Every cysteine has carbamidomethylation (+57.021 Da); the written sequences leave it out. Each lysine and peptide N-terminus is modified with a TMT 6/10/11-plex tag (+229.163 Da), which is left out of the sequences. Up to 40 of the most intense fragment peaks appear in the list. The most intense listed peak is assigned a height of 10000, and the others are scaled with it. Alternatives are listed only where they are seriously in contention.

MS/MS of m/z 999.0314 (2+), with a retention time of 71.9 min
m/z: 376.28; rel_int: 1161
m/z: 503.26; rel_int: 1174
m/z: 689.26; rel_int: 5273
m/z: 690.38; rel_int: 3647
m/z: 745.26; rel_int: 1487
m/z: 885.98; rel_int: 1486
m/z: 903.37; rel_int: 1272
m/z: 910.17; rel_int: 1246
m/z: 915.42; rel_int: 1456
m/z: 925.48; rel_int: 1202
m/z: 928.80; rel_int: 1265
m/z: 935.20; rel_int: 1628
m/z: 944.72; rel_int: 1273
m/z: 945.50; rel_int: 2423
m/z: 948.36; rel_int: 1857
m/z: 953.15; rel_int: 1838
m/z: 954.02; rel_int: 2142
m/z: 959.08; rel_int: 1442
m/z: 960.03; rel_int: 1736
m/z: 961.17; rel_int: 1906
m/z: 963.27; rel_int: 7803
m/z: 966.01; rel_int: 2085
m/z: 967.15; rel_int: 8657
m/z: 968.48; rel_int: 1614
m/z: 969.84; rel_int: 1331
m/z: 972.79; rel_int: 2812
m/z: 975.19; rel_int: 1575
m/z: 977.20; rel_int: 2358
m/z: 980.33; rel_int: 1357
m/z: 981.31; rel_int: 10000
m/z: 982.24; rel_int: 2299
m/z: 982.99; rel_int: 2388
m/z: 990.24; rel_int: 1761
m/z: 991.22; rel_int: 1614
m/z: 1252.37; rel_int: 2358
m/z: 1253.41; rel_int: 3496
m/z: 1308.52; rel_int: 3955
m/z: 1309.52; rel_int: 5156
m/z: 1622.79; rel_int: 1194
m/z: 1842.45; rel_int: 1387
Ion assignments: 376.28 y1 +K; 915.42 y8; 972.79 y9 +G; 990.24 parent-H2O++
Candidate: AEGGGGGGRPGAPAAGDGK
Confidence: less likely
Other contenders: ICAN[Deamidated]SQQYQQAVK, less likely
Different peptides fit this precursor.

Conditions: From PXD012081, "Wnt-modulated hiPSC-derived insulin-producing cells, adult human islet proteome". The sample was obtained from Homo sapiens. Recorded for this sample: run type: fraction series; material: hiPSC-derived pancreatic endocrine cells and adult pancreatic islets (mixed in TMT pool); extract: basic pH reversed-phase peptide fraction. Enzyme: trypsin. Fragmentation by CID; spectra measured on Orbitrap Fusion. Fragment m/z values are accurate only to about 0.5.